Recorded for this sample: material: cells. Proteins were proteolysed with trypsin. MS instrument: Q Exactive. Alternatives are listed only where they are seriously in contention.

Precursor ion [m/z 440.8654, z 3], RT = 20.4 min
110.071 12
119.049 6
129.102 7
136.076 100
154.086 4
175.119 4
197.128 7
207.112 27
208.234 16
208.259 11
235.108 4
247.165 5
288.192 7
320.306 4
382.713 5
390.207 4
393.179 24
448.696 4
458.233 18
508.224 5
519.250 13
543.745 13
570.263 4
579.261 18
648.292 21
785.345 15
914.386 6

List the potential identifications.
YAATEHEEQSR
Assignment confidence: almost certain

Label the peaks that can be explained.
136.076 [Y immonium], 207.112 [a2], 393.179 [y6²⁺], 648.292 [y5], 579.261 [y10²⁺], 785.345 [y6], 543.745 [y9²⁺], 519.250 [y4], 110.071 [H immonium], 914.386 [y7], 508.224 [y8²⁺], 448.696 [y7-H2O²⁺], 235.108 [b2], 570.263 [y10-H2O²⁺], 175.119 [y1], 390.207 [y3]

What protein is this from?
6-deoxyerythronolide-B synthase (RAM_03155, A0A9R0NR57), residues 509 to 519.